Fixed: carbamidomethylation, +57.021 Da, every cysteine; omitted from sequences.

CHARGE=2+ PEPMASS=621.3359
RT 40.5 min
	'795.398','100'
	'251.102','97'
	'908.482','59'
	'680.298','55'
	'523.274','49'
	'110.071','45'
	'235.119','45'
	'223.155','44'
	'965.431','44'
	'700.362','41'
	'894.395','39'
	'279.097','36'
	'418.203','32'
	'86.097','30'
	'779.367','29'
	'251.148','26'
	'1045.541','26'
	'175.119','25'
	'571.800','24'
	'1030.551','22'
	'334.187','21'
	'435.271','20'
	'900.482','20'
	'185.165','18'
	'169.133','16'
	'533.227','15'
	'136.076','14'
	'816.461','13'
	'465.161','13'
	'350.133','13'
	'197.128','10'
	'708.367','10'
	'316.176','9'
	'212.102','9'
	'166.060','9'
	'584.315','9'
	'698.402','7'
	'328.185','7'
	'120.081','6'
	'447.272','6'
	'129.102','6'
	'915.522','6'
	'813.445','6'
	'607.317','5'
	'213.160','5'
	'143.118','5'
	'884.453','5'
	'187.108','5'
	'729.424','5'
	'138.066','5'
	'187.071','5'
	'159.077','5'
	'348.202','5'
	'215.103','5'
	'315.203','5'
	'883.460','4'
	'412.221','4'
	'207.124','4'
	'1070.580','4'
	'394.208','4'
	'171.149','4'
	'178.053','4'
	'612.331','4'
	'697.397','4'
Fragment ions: y1 +R 175.12, y3 +LF 435.27, y5 +GD 607.32, y6 +T 708.37, y7 +S 795.40, y8 +I 908.48, y9 +H 1045.54, y9²⁺ 523.27, y10²⁺ +P 571.80, b2 +VP 197.13, b3 +H 334.19, b4 +I 447.27, b3-H2O 316.18, a2 169.13, precursor-H2O²⁺ 612.33, int. PHI 348.20, immonium L/I 86.10, immonium H 110.07, immonium F 120.08
Likeliest peptide: VPHISTGDLFR
P(correct): 99%
Alternative assignments: none close
Molecular formula: C56H88N16O16
Calculated monoisotopic mass: 1240.6564 Da
Precursor mass error: +0.7 ppm
Explained intensity: 38%
Bond coverage: 8 of 10
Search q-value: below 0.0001
Organism: Amycolatopsis mediterranei
Stretches of unproven order: G7-D8, L9-F10
Likely also present: DYADVFDGGER [z=2] - b2 279.10, b3 350.13, y4 418.20, b4 465.16, y5 533.23, y6 680.30, y7 779.37, y8 894.40, y9 965.43

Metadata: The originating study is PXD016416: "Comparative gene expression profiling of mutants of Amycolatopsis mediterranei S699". The sample derives from Amycolatopsis mediterranei S699. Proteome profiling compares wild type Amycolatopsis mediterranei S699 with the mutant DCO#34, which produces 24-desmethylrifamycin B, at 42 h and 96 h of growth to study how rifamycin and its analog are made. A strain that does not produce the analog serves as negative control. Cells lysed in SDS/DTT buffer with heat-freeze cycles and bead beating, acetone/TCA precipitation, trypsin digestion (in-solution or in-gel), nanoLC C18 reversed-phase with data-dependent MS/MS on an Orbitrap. Experimental condition: material: cells. The protein sample was treated with trypsin for digestion. The instrument used was Q Exactive.